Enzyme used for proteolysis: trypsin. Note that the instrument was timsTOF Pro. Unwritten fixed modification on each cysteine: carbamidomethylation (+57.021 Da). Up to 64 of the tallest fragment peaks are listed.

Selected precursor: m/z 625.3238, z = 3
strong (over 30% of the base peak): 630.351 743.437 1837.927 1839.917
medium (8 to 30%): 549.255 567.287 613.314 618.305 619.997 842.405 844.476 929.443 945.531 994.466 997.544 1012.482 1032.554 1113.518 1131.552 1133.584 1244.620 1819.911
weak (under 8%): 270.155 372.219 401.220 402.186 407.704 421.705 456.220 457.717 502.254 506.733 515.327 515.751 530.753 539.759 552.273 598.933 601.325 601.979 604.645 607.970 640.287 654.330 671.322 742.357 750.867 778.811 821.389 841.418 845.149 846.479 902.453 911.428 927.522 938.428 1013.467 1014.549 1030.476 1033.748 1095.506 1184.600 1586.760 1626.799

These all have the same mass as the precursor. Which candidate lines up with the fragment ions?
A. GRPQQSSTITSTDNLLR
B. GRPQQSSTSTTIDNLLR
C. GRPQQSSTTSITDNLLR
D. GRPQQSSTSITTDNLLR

Pick B, GRPQQSSTSTTIDNLLR.

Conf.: confident, 99%
Marked peaks:
372.219: y6++
421.705: b8++
456.220: b9-H2O++
506.733: b10-H2O++
515.327: y4
515.751: b10++
567.287: b5
613.314: y5-NH3
630.351: y5
654.330: b6
671.322: b13-H2O++
743.437: y6
841.418: b16-H2O++
842.405: b8
844.476: y7
911.428: b9-H2O
927.522: y8-H2O
929.443: b9
945.531: y8
1012.482: b10-H2O
1013.467: b10-NH3
1014.549: y9-H2O
1030.476: b10
1032.554: y9
1113.518: b11-H2O
1131.552: b11
1244.620: b12
1586.760: b15